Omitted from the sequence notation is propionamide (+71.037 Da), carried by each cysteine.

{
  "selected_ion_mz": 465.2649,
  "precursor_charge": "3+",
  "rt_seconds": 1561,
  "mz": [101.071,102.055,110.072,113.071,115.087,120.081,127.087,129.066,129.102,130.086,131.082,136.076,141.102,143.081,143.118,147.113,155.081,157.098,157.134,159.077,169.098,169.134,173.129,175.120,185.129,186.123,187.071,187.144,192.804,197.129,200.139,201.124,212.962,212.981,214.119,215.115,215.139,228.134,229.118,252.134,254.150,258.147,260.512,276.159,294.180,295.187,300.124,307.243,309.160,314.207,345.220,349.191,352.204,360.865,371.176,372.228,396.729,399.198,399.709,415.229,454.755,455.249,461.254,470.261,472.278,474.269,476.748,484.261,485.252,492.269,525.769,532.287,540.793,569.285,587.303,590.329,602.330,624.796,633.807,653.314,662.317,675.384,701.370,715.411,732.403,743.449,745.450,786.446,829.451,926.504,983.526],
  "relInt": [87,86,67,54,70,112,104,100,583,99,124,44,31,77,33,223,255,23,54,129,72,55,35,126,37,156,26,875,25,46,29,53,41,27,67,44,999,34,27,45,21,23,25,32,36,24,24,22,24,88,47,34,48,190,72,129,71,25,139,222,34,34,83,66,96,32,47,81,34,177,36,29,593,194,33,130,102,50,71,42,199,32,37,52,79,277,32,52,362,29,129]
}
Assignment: TLVPGPPGSSRPTK
Confidence in the match: confident, 99%
Modifications: none
Formula: C61H104N18O19
Monoisotopic mass: 1392.7725 Da
Mass error: +0.3 ppm
Bond coverage: 8 of 13
Residues the ladder does not order: T1-L2, S9-T13
Ions assigned:
127.087  internal-PG-CO
129.102  y1-H2O
130.086  y1-NH3
147.113  y1
155.081  internal-PG
187.144  a2
197.129  b2-H2O
215.139  b2
252.134  internal-PGP
254.150  internal-VPG
314.207  b3
360.865  y11^3
415.229  y8^2
454.755  y9-H2O^2
492.269  y10^2
540.793  y11^2
590.329  y12^2
675.384  y6
732.403  y7
829.451  y8
926.504  y9
983.526  y10
Probable second peptide in the scan: AAALQEGLR/2 at m/z 464.76, with b2 143.081, y1 175.120, b3 214.119, y4 474.269, y5 602.330, y6 715.411, y7 786.446

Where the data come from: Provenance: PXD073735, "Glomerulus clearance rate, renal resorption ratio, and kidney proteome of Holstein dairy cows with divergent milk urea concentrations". Biological source: Bos taurus. Sample conditions: strain: German Holstein; material: kidney cortex and medulla; medium: total mixed ration, 15% crude protein. The proteins were cleaved with trypsin. The peptides were measured on Q Exactive HF.